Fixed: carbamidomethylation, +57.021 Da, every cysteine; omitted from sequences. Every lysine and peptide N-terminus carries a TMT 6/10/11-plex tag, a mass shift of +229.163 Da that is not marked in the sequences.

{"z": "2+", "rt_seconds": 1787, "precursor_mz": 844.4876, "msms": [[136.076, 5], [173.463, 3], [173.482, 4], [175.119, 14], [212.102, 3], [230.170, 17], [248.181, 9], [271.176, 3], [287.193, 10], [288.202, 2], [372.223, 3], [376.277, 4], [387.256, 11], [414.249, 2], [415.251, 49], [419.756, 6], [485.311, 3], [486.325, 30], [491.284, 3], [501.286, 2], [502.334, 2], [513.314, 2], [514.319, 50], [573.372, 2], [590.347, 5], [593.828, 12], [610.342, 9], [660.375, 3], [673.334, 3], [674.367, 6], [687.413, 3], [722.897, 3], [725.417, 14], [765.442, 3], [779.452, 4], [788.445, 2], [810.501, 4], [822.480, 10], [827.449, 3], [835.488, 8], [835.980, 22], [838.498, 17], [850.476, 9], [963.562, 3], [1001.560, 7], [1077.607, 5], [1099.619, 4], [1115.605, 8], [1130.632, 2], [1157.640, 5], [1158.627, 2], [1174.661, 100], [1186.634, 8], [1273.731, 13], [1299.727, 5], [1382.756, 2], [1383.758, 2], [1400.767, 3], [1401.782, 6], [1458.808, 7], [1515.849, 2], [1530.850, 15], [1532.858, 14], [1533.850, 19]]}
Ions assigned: 136.08 = immonium Y, 175.12 = y1, 212.10 = int PN, 230.17 = cleaved tag, 271.18 = y2-NH3, 287.19 = b1, 288.20 = y2, 372.22 = y3-NH3, 387.26 = a2, 415.25 = b2, 485.31 = y4-NH3, 486.33 = a3, 502.33 = y4, 514.32 = b3, 573.37 = y5, 673.33 = int PNIYNA, 687.41 = y6, 725.42 = b5, 810.50 = a6, 835.49 = prec-H2O++, 835.98 = prec-NH3++, 838.50 = b6, 850.48 = y7, 963.56 = y8, 1001.56 = b7, 1077.61 = y9, 1115.61 = b8, 1157.64 = y10-NH3, 1174.66 = y10, 1186.63 = b9, 1273.73 = y11, 1299.73 = b10, 1382.76 = b11-H2O, 1383.76 = b11-NH3, 1400.77 = b11, 1401.78 = y12
Peptide: GQVPNIYNALTIR
Probability: 99%
Calculated monoisotopic mass: 1686.9620 Da | Precursor error: -0.8 ppm | Share of listed intensity explained: 74% | Cleavages seen: 12 of 12 | Protein match: ATP synthase subunit beta, chloroplastic (atpB, P06541) | Location: 28-40 | Species: Chlamydomonas reinhardtii | Neutral mass: 1686.961 Da

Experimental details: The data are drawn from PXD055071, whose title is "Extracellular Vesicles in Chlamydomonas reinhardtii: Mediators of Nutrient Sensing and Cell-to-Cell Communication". The sample comes from Chlamydomonas reinhardtii. Digested with trypsin. Mass spectrometer Orbitrap Fusion, fragmentation HCD.